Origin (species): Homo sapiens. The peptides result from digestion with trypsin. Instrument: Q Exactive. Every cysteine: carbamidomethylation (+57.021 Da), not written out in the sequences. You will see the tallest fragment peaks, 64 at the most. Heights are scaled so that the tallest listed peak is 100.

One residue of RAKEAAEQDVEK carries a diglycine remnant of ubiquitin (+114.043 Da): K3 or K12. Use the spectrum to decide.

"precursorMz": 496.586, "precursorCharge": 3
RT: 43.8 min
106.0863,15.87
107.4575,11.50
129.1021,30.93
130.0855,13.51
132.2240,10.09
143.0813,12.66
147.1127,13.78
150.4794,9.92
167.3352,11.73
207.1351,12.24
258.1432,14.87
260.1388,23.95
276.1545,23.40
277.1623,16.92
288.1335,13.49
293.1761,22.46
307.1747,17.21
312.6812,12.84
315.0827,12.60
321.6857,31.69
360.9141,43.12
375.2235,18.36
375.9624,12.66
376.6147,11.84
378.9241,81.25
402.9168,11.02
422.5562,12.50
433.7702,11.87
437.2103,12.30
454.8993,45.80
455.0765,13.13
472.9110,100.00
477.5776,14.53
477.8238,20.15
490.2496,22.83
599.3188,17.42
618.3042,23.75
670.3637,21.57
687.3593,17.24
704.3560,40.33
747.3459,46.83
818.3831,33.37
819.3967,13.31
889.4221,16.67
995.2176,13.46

It sits on K3: RAK[GG]EAAEQDVEK. The evidence from y5 at 618.3042, y6 at 747.3459 and y7 at 818.3831 fits K3 and not K12.

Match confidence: 99%
Peak identities:
mz,ion
129.1021,y1-18
130.0855,y1-17
147.1127,y1
258.1432,y2-18
276.1545,y2
375.2235,y3
490.2496,y4
599.3188,b4
618.3042,y5
670.3637,b5
747.3459,y6
818.3831,y7
889.4221,y8